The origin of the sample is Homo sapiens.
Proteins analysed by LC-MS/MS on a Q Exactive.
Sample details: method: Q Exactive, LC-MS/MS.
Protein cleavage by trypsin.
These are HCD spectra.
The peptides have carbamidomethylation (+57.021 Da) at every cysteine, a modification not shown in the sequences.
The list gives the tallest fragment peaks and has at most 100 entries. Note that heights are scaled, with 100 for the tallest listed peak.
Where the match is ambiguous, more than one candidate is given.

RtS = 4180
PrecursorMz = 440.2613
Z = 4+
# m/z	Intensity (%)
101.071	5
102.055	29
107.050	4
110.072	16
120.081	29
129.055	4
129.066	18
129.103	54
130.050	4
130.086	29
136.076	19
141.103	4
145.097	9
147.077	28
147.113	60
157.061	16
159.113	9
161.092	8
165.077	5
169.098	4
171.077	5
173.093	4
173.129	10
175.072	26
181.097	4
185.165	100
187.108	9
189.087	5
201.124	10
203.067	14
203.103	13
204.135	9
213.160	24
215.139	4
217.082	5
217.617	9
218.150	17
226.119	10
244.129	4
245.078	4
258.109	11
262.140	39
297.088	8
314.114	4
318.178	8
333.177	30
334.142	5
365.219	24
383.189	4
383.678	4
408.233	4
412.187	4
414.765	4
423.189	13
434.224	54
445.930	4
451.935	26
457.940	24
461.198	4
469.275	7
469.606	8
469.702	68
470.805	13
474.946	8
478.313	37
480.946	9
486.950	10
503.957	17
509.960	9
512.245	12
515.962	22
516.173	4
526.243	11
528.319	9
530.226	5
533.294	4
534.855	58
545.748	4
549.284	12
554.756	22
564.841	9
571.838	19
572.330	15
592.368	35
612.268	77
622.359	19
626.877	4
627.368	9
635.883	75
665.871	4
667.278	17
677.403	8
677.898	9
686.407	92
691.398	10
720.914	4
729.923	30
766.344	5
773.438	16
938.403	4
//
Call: LVSSTSDLPKRLASRK, confident
Modified residues: none | Elemental formula: C75H136N24O24 | Calculated mass: 1757.0159 Da | Mass error: +0.1 ppm | Matched intensity: 41% | Protein match: Hydroxymethylglutaryl-CoA synthase, mitochondrial (HMGCS2, P54868) | Organism: Homo sapiens | Precursor neutral mass: 1757.016 Da
Ion assignments:
* 185.17 = a2
* 686.41 = y12^2+
* 635.88 = y11^2+
* 147.11 = y1
* 534.86 = y9^2+
* 129.10 = y1-18
* 478.31 = y8^2+
* 592.37 = y10^2+
* 729.92 = y13^2+
* 130.09 = y1-17
* 213.16 = b2
* 457.94 = y12^3+
* 515.96 = y14^3+
* 773.44 = y14^2+
* 486.95 = y13^3+
* 627.37 = y11-17^2+
* 677.90 = y12-17^2+
* 677.40 = y12-18^2+
* 626.88 = y11-18^2+
* 720.91 = y13-18^2+